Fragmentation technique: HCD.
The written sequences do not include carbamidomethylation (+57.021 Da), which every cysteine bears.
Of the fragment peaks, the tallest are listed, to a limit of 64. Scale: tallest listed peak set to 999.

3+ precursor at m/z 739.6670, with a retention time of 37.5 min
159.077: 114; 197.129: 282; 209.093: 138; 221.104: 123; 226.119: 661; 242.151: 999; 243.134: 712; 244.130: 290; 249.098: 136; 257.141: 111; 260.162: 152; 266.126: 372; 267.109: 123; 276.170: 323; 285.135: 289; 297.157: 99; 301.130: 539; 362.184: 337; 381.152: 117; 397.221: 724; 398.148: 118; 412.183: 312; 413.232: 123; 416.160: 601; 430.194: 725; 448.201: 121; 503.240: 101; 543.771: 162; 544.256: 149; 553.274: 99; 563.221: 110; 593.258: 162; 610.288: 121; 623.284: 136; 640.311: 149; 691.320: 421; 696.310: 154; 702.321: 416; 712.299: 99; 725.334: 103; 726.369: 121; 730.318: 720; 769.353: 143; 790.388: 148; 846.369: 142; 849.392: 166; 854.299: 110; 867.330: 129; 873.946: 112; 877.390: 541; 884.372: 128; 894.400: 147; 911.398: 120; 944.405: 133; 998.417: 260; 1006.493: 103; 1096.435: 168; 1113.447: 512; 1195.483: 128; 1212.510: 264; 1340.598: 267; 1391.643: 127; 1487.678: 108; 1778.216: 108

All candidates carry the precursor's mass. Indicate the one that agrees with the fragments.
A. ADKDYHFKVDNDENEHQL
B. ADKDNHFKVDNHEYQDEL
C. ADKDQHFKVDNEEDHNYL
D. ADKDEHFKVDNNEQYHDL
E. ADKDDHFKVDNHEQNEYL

Answer A: ADKDYHFKVDNDENEHQL. Matched b and y ions per candidate: 18 for A, 2 for B, 2 for C, 2 for D and 2 for E.

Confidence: 0.99
Ion assignments: 159.08: a2; 242.15: y2-H2O; 243.13: y2-NH3; 244.13: int(DK); 249.10: int(EH-H2O); 257.14: int(HF-CO); 260.16: y2; 266.13: int(HQ); 267.11: int(EH); 276.17: int(FK); 285.14: int(HF); 297.16: b3-H2O; 301.13: int(YH); 381.15: int(NEH); 397.22: y3; 412.18: b4-H2O; 413.23: int(HFK); 416.16: int(DYH); 430.19: b4; 448.20: int(YHF); 503.24: b8^2+; 543.77: b9-H2O^2+; 544.26: b9-NH3^2+; 563.22: int(DYHF); 593.26: b5; 610.29: b10^2+; 623.28: y5-NH3; 640.31: y5; 702.32: a6; 712.30: b6-H2O; 730.32: b6; 769.35: y6; 846.37: b14^2+; 849.39: a7; 877.39: b7; 884.37: y7; 894.40: y14^2+; 998.42: y8; 1096.44: y9-NH3; 1113.45: y9; 1195.48: y10-NH3; 1212.51: y10; 1340.60: y11; 1487.68: y12